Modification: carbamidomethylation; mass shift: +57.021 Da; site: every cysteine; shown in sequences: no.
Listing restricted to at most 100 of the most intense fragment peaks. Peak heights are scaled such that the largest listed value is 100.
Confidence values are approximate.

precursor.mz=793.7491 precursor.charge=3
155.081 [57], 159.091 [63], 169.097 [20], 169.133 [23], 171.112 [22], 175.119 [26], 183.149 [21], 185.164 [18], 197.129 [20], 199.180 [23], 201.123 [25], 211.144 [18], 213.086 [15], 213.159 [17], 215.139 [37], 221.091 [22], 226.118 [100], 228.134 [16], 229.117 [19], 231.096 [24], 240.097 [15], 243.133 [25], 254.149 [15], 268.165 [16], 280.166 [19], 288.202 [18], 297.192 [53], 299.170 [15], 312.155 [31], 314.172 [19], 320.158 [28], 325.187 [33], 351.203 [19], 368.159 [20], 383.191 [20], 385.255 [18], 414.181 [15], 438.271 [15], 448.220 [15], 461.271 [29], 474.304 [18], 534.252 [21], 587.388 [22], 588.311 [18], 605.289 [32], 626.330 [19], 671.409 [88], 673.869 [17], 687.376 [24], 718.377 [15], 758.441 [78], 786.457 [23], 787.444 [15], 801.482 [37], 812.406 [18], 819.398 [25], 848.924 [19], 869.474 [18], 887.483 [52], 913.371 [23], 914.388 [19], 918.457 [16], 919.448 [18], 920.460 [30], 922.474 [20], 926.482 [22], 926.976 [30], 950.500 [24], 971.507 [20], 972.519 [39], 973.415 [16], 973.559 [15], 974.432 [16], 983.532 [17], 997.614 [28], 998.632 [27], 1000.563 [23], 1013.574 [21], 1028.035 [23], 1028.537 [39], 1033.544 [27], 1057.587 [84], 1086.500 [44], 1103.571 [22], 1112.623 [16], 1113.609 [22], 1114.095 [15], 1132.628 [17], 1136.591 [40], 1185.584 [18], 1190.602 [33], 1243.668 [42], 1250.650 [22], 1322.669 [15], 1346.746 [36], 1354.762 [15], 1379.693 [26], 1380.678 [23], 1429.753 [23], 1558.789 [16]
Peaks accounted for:
* 461.271 = y_4
* 671.409 = y_6
* 758.441 = y_7
* 887.483 = y_8
* 1000.563 = y_9
* 1057.587 = y_10
* 1243.668 = y_11
* 1429.753 = y_12
* 1558.789 = y_13
* 971.507 = y_16^2
* 1028.035 = y_17^2
* 155.081 = b_2
* 226.118 = b_3
* 325.187 = b_4
* 438.271 = b_5
* 950.500 = b_9
* 1136.591 = b_10
* 1322.669 = b_11
* 1379.693 = b_12
* 869.474 = y_8-18
* 983.532 = y_9-17
* 297.192 = a_4
* 268.165 = int(PAV)
* 159.091 = W immonium
* 1028.537 = y_17^2 13C
Leading candidate: GPAVLVFHEWWGLESPLSNIK
Match confidence: 0.90
Not ruled out: none
Mods: none | Chemical formula: C114H167N27O29 | Precursor error: -7.1 ppm | Intensity explained: 38% | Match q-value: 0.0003 | Protein match: Putative carboxymethylenebutenolidase (aq_1997, O67802) | Protein positions: 25-45 | Protein's organism: Aquifex aeolicus

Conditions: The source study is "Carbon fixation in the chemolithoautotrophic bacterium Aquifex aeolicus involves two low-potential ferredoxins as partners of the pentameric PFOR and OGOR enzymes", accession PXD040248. Sample organism: Aquifex aeolicus. Sample conditions: strain: VF5; material: cells; medium: SME mineral medium with thiosulfate under H2/CO2; time: late exponential phase; extract: total protein extract (5% SDS), S-Trap digestion. Cleaved with trypsin. Tandem mass spectra were obtained on Q Exactive by means of HCD fragmentation.